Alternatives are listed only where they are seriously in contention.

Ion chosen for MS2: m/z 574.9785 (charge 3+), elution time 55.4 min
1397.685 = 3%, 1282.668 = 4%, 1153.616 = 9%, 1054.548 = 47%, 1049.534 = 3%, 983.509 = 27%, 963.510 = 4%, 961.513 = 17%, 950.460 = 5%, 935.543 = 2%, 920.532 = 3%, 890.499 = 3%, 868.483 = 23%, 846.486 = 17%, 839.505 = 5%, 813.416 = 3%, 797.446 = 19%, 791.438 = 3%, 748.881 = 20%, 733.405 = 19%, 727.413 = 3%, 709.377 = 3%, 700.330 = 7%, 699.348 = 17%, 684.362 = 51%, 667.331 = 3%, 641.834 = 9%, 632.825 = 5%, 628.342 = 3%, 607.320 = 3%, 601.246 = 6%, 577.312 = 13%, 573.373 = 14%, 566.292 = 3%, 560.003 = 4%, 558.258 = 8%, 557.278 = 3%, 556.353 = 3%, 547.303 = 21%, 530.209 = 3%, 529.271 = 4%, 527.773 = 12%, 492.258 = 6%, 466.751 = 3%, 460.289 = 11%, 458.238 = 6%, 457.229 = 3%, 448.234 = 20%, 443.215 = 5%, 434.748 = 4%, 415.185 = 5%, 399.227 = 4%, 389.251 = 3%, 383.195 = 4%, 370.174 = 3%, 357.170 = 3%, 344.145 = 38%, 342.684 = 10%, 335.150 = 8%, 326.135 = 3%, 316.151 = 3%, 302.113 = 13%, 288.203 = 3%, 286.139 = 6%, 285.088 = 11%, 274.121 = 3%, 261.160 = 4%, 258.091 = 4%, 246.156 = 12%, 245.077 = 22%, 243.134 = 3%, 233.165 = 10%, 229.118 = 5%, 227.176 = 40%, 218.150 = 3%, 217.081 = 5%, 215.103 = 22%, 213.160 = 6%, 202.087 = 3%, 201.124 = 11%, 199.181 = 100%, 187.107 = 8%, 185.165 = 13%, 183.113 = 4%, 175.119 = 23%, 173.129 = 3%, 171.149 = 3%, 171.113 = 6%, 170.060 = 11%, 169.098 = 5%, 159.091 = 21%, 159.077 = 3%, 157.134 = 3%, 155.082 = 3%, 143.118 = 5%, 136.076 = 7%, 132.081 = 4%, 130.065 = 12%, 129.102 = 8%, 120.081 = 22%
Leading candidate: IIVDEVADAIHVIC[+57.0215]R, probability 0.99
Calculated monoisotopic mass: 1721.9134 Da | Explained intensity: 65% | Protein: Macro domain-containing protein (FRAAL0215, Q0RU51) | Location: 108-122 | Measured neutral mass: 1721.914 Da | Order taken from the database: none
Interpreted peaks: {"143.118": "VA-CO internal", "171.113": "VA internal", "175.119": "y1", "185.165": "IV-CO internal", "187.107": "VD-CO internal", "199.181": "a2", "201.124": "EV-CO internal", "213.160": "IV internal", "215.103": "VD internal", "217.081": "DE-CO internal", "227.176": "b2", "229.118": "EV internal", "245.077": "DE internal", "274.121": "IC[+57.0215] internal", "286.139": "VAD internal", "326.135": "VDE-H2O internal", "335.150": "y2", "342.684": "y5++", "344.145": "VDE internal", "399.227": "y6++", "415.185": "DEVA internal", "434.748": "y7++", "443.215": "VDEV internal", "448.234": "y3", "457.229": "IVDE internal", "492.258": "y8++", "527.773": "y9++", "547.303": "y4", "577.312": "y10++", "632.825": "y11-H2O++", "641.834": "y11++", "667.331": "y5-NH3", "684.362": "y5", "699.348": "y12++", "748.881": "y13++", "797.446": "y6", "868.483": "y7", "983.509": "y8", "1054.548": "y9", "1153.616": "y10", "1282.668": "y11", "1397.685": "y12"}
Probable co-eluting peptide: WDLC[+57.0215]LATLR [z=2] - y2 288.203, b2 302.113, y3 389.251, y4 460.289, y5 573.373, y6 733.405, y7 846.486, y8 961.513

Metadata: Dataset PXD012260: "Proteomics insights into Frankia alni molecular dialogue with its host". The sample was prepared from Frankia alni ACN14a. The sample: strain: ACN14a. The protease here was trypsin. Data were collected on Q Exactive.